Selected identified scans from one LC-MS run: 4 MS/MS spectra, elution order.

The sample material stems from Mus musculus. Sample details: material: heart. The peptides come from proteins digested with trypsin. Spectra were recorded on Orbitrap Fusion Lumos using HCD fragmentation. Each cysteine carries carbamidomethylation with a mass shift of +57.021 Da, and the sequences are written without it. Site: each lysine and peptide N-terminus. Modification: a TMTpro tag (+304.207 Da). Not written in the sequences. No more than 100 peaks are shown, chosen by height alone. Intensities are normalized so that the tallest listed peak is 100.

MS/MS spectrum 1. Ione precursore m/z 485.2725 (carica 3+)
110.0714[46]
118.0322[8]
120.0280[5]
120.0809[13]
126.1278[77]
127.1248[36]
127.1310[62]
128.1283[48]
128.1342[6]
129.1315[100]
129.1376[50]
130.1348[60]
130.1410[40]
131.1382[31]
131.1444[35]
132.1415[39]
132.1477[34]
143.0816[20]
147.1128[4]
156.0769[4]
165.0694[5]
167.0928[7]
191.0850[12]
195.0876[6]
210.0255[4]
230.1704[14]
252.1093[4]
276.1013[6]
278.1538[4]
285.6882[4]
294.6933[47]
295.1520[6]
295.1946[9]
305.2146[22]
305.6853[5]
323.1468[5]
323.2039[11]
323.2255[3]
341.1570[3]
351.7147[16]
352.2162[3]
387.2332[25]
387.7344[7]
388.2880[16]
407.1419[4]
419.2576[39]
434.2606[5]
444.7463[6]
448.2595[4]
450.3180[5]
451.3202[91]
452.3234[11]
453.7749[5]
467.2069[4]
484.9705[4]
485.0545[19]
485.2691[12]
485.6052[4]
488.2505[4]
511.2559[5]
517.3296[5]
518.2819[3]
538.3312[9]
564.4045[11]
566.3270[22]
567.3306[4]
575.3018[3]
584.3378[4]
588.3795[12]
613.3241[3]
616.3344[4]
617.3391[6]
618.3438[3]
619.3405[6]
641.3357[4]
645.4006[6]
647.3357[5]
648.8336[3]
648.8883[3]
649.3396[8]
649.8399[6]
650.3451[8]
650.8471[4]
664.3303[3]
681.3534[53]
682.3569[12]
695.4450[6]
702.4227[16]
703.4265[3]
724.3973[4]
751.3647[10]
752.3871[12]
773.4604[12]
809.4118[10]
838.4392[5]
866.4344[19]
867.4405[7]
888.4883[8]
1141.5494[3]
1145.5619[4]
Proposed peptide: NFN(deam)AGGHK
P(correct): 0.99
Runners-up: none
Calculated monoisotopic mass: 1452.7971 Da | Bond coverage: 7 of 7 | Observed mass: 1452.796 Da
Identified fragments: y1 (451.32); y2 (588.38); y2(2+) (294.69); y3 (645.40); y3(2+) (323.20); y4 (702.42); y4(2+) (351.71); y5 (773.46); y5(2+) (387.23); y6 (888.49); y6(2+) (444.75); y7(2+) (518.28); b1 (419.26); b2 (566.33); b3 (681.35); b4 (752.39); b5 (809.41); b6 (866.43); b3-17 (664.33); a2 (538.33); a4 (724.40); a6 (838.44); internal-GH-28 (167.09); internal-GH (195.09); internal-GGH (252.11); internal-AGGH (323.15); immonium H (110.07); immonium F (120.08); intact tag (305.21); reporter (126.13); reporter (127.12); reporter (127.13); reporter (128.13); reporter (128.13); reporter (129.13); reporter (129.14); reporter (130.13); reporter (130.14); reporter (131.14); reporter (131.14); reporter (132.14); reporter (132.15); y2(2+) M+1 (295.19); y4(2+) M+1 (352.22); y5(2+) M+1 (387.73); y1 M+1 (452.32); b2 M+1 (567.33); b3 M+1 (682.36); y4 M+1 (703.43); b6 M+1 (867.44)

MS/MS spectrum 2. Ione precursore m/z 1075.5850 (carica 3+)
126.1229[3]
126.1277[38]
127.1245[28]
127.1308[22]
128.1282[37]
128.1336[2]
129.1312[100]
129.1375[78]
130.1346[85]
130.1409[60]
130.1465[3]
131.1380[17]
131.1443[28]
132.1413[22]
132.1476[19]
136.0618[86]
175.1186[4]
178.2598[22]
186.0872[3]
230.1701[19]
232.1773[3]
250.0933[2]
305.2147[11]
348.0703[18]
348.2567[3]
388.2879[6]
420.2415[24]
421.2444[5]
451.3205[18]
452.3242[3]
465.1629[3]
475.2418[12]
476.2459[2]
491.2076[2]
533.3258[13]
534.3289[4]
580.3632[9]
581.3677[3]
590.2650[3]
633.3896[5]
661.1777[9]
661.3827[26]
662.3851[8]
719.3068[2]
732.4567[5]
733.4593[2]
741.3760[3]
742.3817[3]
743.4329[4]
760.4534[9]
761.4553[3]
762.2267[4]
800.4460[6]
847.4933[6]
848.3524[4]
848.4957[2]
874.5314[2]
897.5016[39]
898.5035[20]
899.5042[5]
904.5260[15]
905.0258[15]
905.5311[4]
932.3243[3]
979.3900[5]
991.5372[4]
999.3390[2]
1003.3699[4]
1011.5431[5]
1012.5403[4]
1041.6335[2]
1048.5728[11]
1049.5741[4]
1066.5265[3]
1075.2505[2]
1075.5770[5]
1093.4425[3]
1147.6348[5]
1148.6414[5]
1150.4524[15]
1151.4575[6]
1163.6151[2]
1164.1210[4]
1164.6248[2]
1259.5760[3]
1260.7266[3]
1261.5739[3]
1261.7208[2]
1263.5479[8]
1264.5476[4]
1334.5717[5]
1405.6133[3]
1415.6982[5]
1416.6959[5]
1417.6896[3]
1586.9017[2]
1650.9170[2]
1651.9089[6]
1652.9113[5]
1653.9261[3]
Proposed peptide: DIQVSSGGVLKDPCFNPGYEK via the M+2 peak
P(correct): 0.99
Runners-up: none
Calculated monoisotopic mass: 3221.7212 Da | Bond coverage: 15 of 20 | Observed mass: 3223.733 Da (M+2 peak)
Identified fragments: y1 (451.32); y2 (580.36); y3 (743.43); y4 (800.45); y5 (897.50); y6 (1011.54); y9 (1415.70); b1 (420.24); b2 (533.33); b3 (661.38); b4 (760.45); b5 (847.49); b7 (991.54); b9 (1147.63); b10 (1260.73); b12(2+) (904.53); b16(2+) (1163.62); a3 (633.39); a4 (732.46); intact tag (305.21); reporter (126.12); reporter (126.13); reporter (127.12); reporter (127.13); reporter (128.13); reporter (128.13); reporter (129.13); reporter (129.14); reporter (130.13); reporter (130.14); reporter (130.15); reporter (131.14); reporter (131.14); reporter (132.14); reporter (132.15); b1 M+1 (421.24); y1 M+1 (452.32); b2 M+1 (534.33); y2 M+1 (581.37); b3 M+1 (662.39); a4 M+1 (733.46); b4 M+1 (761.46); b5 M+1 (848.50); y5 M+1 (898.50); y5 M+2 (899.50); b12(2+) M+1 (905.03); b12(2+) M+2 (905.53); y6 M+1 (1012.54); b9 M+1 (1148.64); b16(2+) M+1 (1164.12); b16(2+) M+2 (1164.62); b10 M+1 (1261.72); y9 M+1 (1416.70); y9 M+2 (1417.69)

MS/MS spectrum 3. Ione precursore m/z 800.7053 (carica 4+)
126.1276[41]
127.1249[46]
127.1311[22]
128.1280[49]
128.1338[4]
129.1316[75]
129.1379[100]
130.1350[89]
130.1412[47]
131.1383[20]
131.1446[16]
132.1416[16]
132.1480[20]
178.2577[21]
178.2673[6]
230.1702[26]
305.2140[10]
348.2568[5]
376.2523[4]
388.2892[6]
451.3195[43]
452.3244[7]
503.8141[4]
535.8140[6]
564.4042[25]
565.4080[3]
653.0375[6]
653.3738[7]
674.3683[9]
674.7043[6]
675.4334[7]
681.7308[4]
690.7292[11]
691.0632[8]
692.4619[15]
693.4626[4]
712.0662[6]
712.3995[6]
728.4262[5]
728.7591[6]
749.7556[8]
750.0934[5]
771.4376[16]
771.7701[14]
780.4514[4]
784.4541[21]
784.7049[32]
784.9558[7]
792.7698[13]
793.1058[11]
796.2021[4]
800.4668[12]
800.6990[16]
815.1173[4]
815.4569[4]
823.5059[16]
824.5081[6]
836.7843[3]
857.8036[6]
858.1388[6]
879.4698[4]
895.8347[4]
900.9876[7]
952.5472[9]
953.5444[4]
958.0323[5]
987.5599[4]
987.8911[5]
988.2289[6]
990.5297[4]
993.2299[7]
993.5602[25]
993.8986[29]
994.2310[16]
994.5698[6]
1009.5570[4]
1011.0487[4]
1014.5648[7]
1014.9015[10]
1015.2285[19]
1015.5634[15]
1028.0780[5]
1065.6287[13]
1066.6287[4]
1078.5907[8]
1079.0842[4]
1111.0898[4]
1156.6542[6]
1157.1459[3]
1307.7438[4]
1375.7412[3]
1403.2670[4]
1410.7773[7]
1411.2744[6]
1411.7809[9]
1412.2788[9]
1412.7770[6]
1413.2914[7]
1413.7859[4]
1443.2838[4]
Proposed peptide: AM(ox)KDEEKMEILEMQLK via the M+1 peak
P(correct): 0.95
Runners-up: none
Calculated monoisotopic mass: 3197.7856 Da | Bond coverage: 10 of 15 | Observed mass: 3198.792 Da (M+1 peak)
Identified fragments: y1 (451.32); y2 (564.40); y3 (692.46); y4 (823.51); y5 (952.55); y6 (1065.63); y8 (1307.74); b1 (376.25); b4(2+) (535.81); b9(2+) (1011.05); b9(3+) (674.37); b10(3+) (712.07); b11(3+) (749.76); b12(3+) (792.77); y3-17 (675.43); a1 (348.26); precursor-64(4+) (784.45); precursor-17(4+) (796.20); intact tag (305.21); reporter (126.13); reporter (127.12); reporter (127.13); reporter (128.13); reporter (128.13); reporter (129.13); reporter (129.14); reporter (130.14); reporter (130.14); reporter (131.14); reporter (131.14); reporter (132.14); reporter (132.15); y1 M+1 (452.32); y2 M+1 (565.41); b9(3+) M+1 (674.70); y3 M+1 (693.46); b10(3+) M+1 (712.40); b11(3+) M+1 (750.09); precursor-64(4+) M+1 (784.70); precursor-64(4+) M+2 (784.96); b12(3+) M+1 (793.11); y4 M+1 (824.51); y5 M+1 (953.54); y6 M+1 (1066.63)

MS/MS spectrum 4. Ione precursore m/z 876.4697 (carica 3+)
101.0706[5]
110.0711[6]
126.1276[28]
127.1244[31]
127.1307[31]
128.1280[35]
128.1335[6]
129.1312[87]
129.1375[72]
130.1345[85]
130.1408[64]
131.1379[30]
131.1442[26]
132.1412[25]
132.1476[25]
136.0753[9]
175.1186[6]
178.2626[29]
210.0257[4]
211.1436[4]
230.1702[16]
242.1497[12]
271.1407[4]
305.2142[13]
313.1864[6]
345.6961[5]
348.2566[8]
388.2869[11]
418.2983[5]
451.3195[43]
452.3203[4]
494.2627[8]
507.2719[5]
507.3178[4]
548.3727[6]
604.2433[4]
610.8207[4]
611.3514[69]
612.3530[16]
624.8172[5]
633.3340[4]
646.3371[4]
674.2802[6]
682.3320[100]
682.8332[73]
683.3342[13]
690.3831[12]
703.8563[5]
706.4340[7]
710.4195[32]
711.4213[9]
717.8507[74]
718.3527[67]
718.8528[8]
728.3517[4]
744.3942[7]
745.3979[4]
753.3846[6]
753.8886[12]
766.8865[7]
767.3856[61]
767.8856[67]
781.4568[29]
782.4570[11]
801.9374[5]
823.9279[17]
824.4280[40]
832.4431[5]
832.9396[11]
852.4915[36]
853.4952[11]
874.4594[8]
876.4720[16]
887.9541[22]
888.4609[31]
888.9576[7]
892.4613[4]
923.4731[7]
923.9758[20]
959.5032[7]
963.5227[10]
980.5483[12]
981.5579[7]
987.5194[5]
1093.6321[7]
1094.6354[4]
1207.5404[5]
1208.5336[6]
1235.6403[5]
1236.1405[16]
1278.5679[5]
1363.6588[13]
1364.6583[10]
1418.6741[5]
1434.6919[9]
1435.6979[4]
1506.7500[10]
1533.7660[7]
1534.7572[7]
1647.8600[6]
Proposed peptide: NRDAPEGGFDAVLQAAVCK via the M+1 peak
P(correct): 0.99
Runners-up: none
Calculated monoisotopic mass: 2625.3830 Da | Bond coverage: 12 of 18 | Observed mass: 2626.387 Da (M+1 peak)
Identified fragments: y1 (451.32); y2 (611.35); y3 (710.42); y4 (781.46); y5 (852.49); y6 (980.55); y7 (1093.63); b3 (690.38); b3(2+) (345.70); b6 (987.52); b6(2+) (494.26); b9(2+) (624.82); b10 (1363.66); b10(2+) (682.33); b11 (1434.69); b11(2+) (717.85); b12 (1533.77); b12(2+) (767.39); b13(2+) (823.93); b14(2+) (887.95); b15(2+) (923.47); y6-17 (963.52); b4-17 (744.39); internal-LQ (242.15); internal-QAA (271.14); internal-LQA (313.19); immonium Q (101.07); intact tag (305.21); reporter (126.13); reporter (127.12); reporter (127.13); reporter (128.13); reporter (128.13); reporter (129.13); reporter (129.14); reporter (130.13); reporter (130.14); reporter (131.14); reporter (131.14); reporter (132.14); reporter (132.15); y1 M+1 (452.32); y2 M+1 (612.35); b10(2+) M+1 (682.83); b10(2+) M+2 (683.33); y3 M+1 (711.42); b11(2+) M+1 (718.35); b11(2+) M+2 (718.85); b4-17 M+1 (745.40); b12(2+) M+1 (767.89); y4 M+1 (782.46); b13(2+) M+1 (824.43); y5 M+1 (853.50); b14(2+) M+1 (888.46); b14(2+) M+2 (888.96); b15(2+) M+1 (923.98); y6 M+1 (981.56); y7 M+1 (1094.64); b10 M+1 (1364.66); b11 M+1 (1435.70); b12 M+1 (1534.76)